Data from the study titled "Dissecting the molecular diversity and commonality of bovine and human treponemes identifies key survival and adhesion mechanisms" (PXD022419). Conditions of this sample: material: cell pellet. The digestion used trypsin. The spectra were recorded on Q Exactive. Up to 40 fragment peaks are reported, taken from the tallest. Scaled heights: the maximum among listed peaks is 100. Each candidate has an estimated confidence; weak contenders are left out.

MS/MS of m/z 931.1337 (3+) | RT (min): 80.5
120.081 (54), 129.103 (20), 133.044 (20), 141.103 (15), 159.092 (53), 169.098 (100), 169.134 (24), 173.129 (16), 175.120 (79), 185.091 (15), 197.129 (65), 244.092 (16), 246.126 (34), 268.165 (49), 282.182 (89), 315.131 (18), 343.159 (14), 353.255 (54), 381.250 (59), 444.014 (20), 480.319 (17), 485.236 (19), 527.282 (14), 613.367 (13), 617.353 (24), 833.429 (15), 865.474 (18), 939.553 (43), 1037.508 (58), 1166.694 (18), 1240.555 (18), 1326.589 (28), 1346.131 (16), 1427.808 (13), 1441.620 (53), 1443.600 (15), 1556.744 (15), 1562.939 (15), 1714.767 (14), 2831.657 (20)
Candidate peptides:
1) VPALVAAGADVLC(cam)IDSSDGFSEWQKR (confidence 90%)
Elemental formula: C122H191N33O40S | Monoisotopic mass: 2790.3647 Da | Matched intensity: 72% | Backbone bonds with an ion: 11 of 25 | Source protein: Inosine-5'-monophosphate dehydrogenase (HMPREF9195_00838, A0AA87TFB7) | Position in protein: 247-272 | Stretches of unproven order: V1-P2, A6-D10, V11-L12, C13-I14, D15-D18, G19-F20, S21-E22, W23-K25
Assigned peaks:
m/z 120.081: Imm-F
m/z 133.044: Imm-C(cam)
m/z 141.103: int PA-28
m/z 159.092: Imm-W
m/z 169.098: int PA
m/z 169.134: a2
m/z 175.120: y1
m/z 197.129: b2
m/z 244.092: int GAD
m/z 268.165: b3
m/z 282.182: int PAL
m/z 315.131: int AGAD
m/z 343.159: int GADV
m/z 353.255: a4
m/z 381.250: b4
m/z 480.319: b5
m/z 617.353: y4
m/z 833.429: y6
m/z 865.474: b10
m/z 1037.508: y8
m/z 1441.620: y12
m/z 1714.767: y14